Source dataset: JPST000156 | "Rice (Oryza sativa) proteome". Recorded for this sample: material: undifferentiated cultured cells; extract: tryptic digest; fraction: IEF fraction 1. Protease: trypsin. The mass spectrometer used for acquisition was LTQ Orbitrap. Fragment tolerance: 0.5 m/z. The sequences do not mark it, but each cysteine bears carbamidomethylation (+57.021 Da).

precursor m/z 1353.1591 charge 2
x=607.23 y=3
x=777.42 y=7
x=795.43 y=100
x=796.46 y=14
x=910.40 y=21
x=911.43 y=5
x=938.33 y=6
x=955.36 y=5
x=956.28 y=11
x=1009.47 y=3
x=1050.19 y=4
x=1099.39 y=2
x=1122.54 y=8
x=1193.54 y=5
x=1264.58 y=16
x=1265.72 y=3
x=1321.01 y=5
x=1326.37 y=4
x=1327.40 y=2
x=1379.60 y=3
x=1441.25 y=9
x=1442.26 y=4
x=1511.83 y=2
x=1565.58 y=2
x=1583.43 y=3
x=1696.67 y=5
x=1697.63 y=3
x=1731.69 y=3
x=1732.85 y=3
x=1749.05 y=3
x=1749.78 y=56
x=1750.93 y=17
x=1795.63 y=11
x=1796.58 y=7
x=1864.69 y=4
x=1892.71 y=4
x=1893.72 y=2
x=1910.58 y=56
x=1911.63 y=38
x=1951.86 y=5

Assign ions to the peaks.
y7 795.43
y8 910.40
y9 1009.47
y11 1193.54
y12 1264.58
y13 1379.60
y17 1749.78
y18 1864.69
y19 1951.86
y20^2 1050.19
y21^2 1099.39
b6 607.23
b9 956.28
b13 1326.37
b14 1441.25
b16 1583.43
b17 1696.67
b18 1795.63
b19 1910.58
y7-H2O 777.42
y17-H2O 1731.69
y17-NH3 1732.85
b9-H2O 938.33
b19-H2O 1892.71
y7 M+1 796.46
y8 M+1 911.43
y12 M+1 1265.72
b13 M+1 1327.40
b14 M+1 1442.26
b17 M+1 1697.63
y17 M+1 1750.93
b18 M+1 1796.58
b19-H2O M+1 1893.72
b19 M+1 1911.63

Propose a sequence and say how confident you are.
GFGFVVFSDPSSVDAALVDPHTLDGR (confidence 99%)

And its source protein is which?
Os10g0470900 protein (Os10g0470900, A0A5S6RDD7), residues 48 to 73; it is shared, with other genes numbering 1.